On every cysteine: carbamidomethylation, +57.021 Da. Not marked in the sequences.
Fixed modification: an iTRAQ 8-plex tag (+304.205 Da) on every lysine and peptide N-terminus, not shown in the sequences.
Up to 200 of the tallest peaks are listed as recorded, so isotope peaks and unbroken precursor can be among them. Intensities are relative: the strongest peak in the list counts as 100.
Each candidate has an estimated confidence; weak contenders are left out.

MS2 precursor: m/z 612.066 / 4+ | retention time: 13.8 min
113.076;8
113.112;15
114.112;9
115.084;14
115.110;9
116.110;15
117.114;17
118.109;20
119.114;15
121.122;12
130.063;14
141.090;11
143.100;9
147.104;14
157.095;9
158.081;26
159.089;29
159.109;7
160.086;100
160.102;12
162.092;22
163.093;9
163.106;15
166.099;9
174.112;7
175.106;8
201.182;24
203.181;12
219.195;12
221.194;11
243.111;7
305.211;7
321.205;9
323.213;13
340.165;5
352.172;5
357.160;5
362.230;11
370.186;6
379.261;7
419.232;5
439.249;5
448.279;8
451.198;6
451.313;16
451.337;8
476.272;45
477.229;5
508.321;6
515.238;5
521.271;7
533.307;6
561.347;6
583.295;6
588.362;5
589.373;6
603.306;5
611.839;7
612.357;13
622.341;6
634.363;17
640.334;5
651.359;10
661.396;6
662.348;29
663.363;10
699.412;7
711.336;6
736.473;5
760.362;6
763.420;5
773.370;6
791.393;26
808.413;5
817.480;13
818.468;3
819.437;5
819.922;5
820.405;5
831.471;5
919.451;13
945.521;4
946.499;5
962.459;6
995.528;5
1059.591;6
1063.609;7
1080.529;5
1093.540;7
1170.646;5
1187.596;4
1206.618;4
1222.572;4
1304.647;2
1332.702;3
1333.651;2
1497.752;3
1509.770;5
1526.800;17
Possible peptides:
#1 GNWEQPQNQNQTQHK (high)
Share of listed intensity explained: 37%
Cleavages seen: 11 of 14
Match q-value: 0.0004
Precursor neutral mass: 2444.235 Da
Order taken from the database: P6-Q7, N8-Q9, T12-Q13
Peak labels:
reporter ion 113.112
reporter ion 114.112
reporter ion 115.110
reporter ion 116.110
reporter ion 117.114
reporter ion 118.109
reporter ion 119.114
reporter ion 121.122
immonium W 159.089
whole tag 305.211
b1 362.230
a2 448.279
y1 451.313
b2 476.272
y2 588.362
a3 634.363
y8²⁺ 651.359
b3 662.348
y3-NH3 699.412
b4-H2O 773.370
b4 791.393
y4 817.480
b5 919.451
y5 945.521
y6 1059.591
y10-NH3 1509.770
y10 1526.800

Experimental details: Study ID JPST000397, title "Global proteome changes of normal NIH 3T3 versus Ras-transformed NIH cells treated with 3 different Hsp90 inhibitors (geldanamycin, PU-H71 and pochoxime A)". The biological material was derived from Mus musculus. Experimental condition: material: cultured fibroblast cells; time: 24 h treatment; medium: DMEM with 10% fetal bovine serum; mixed in run: normal NIH-3T3 and Ras-transformed NIH-3T3 cells treated with vehicle (DMSO), geldanamycin, PU-H71 or pochoxime A. Proteins were subjected to digestion with trypsin. MS/MS acquired on TripleTOF 5600.